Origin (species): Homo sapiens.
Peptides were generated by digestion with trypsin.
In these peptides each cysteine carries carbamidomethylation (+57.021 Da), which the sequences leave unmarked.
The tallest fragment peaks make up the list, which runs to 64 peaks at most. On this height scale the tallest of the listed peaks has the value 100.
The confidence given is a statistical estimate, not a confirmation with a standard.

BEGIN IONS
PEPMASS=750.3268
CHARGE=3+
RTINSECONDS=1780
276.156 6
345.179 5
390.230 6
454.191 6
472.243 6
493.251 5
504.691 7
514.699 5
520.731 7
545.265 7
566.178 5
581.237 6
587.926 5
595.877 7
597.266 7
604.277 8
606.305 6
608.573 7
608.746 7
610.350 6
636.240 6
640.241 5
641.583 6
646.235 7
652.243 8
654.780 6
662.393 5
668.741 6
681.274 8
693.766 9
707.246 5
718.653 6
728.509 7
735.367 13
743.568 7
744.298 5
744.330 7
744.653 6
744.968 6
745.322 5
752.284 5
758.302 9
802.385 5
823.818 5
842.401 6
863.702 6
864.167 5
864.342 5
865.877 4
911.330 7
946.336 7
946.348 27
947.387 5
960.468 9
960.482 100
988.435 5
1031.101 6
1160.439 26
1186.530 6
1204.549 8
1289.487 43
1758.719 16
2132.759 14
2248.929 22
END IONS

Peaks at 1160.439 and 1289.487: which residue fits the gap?
Peak-to-peak difference 129.048; matches glutamate (E), residue mass 129.043.

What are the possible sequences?
Y[+79.9663]GQHPPDAVDEPQMLTNEK (almost certain, 99%)

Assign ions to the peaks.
{"y2": 276.156, "b9-NH3++": 514.699, "y9++": 545.265, "b4": 566.178, "b11-H2O++": 636.240, "b12++": 693.766, "y6": 735.367, "prec-H2O+++": 744.330, "prec-NH3+++": 744.653, "y15++": 842.401, "b8": 946.348, "y8": 960.482, "b10": 1160.439, "y10-H2O": 1186.530, "y10": 1204.549, "b11": 1289.487, "b15": 1758.719}

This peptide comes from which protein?
DNA (cytosine-5)-methyltransferase 1 (DNMT1, P26358), residues 367 to 385.

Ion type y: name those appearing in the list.
y2, y6, y8, y9, y10 and y15.

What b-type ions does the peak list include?
b4, b8, b10, b11, b12 and b15.

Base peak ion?
For m/z 960.482, the assignment is y8: the last 8 residues (PQMLTNEK), charge 1+.